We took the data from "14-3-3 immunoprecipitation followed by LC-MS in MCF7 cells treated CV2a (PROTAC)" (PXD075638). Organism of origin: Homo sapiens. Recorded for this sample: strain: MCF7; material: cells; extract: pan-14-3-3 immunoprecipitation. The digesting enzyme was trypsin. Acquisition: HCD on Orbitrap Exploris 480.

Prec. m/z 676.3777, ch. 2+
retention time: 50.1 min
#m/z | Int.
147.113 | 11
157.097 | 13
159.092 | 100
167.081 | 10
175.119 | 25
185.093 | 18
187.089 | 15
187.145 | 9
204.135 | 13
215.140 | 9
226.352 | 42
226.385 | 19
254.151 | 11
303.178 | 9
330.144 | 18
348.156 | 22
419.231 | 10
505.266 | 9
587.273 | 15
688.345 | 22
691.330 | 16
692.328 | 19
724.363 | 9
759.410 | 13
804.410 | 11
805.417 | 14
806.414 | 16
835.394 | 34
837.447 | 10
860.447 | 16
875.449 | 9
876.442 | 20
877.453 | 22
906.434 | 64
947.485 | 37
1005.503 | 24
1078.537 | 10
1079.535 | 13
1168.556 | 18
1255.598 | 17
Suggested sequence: SDTLGHILPTLGK
Confidence in the match: good, 90%
Elemental formula: C60H102N16O19
Bond coverage: 4 of 12
From protein: Phosphatidate phosphatase LPIN1 (LPIN1, Q14693)
Neutral mass: 1350.741 Da
Order taken from the database: S1-I7, P9-L11
Annotated peaks:
* 204.135 = y2
* 147.113 = y1
* 837.447 = b8
* 419.231 = b8²⁺
* 724.363 = b7